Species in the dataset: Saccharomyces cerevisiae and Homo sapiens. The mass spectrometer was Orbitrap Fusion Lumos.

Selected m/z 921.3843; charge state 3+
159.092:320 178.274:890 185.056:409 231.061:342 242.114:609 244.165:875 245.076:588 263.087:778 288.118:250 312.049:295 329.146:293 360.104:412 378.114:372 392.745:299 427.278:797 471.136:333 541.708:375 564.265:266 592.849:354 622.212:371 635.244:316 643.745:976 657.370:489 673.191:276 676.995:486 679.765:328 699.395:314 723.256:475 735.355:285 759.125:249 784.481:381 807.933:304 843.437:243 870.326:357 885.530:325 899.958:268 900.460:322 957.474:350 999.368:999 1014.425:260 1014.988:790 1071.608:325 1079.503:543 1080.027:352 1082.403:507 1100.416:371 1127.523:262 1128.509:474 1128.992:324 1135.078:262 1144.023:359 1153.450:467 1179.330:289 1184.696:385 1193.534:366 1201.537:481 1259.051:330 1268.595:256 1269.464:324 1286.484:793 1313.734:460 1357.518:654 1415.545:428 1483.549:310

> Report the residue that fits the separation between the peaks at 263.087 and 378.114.
With a residue mass of 115.027, aspartate (D) matches the gap of 115.027.

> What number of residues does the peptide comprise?
23 residues.

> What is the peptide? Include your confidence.
1. RAAKPFITWLETAES[Phospho]DDDEEDDE - very likely, 95%

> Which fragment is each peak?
{"159.092": "imm. W", "245.076": "y2-H2O", "263.087": "y2", "360.104": "y3-H2O", "378.114": "y3", "392.745": "b7^2+", "427.278": "b4", "592.849": "b10^2+", "657.370": "b11^2+", "784.481": "b7", "807.933": "b14^2+", "885.530": "b8", "899.958": "b16-H3PO4^2+", "900.460": "b16-H3PO4^2+ iso1", "957.474": "b17-H3PO4^2+", "1014.988": "b18-H3PO4^2+", "1071.608": "b9", "1079.503": "b19-H3PO4^2+", "1144.023": "b20-H3PO4^2+", "1184.696": "b10", "1201.537": "b21-H3PO4^2+", "1259.051": "b22-H3PO4^2+", "1313.734": "b11"}

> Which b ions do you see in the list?
b4, b7, b8, b9, b10, b11 and b14.

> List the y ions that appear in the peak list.
y2 and y3.

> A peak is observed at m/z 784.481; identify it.
The peak at m/z 784.481 belongs to b7, i.e. the first 7 residues (RAAKPFI), charge 1+.